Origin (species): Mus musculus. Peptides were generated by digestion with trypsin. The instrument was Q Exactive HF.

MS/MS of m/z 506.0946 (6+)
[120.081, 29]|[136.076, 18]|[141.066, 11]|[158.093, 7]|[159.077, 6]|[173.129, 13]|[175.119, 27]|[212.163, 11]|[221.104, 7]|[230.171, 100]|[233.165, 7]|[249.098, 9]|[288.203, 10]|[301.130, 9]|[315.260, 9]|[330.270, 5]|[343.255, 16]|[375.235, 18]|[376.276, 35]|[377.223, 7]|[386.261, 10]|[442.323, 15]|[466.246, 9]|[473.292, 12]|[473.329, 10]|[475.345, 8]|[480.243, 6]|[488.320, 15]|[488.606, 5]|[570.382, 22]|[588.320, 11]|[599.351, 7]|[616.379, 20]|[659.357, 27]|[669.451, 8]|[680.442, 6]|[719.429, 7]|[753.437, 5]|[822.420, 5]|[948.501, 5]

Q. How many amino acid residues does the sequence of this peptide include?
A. It has 21 residues.

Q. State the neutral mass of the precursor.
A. M = (m/z − 1.00728) × 6 = 3030.524 Da.

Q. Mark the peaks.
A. y1 at 175.119; y2 at 288.203; y3 at 375.235; y4 at 488.320; y5 at 616.379; y6 at 753.437; y6²⁺ at 377.223; b4 at 659.357; b5 at 822.420; b6²⁺ at 480.243; b8³⁺ at 488.606; y1-NH3 at 158.093; y5-NH3 at 599.351; a2 at 159.077; DK[+229.1629]D internal at 588.320; FK[+229.1629]VD internal at 719.429; Imm-F at 120.081; Imm-Y at 136.076; whole tag at 230.171

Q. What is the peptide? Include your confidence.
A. ADK[+229.1629]DYHFK[+229.1629]VDNDENEHQLSLR [0.99]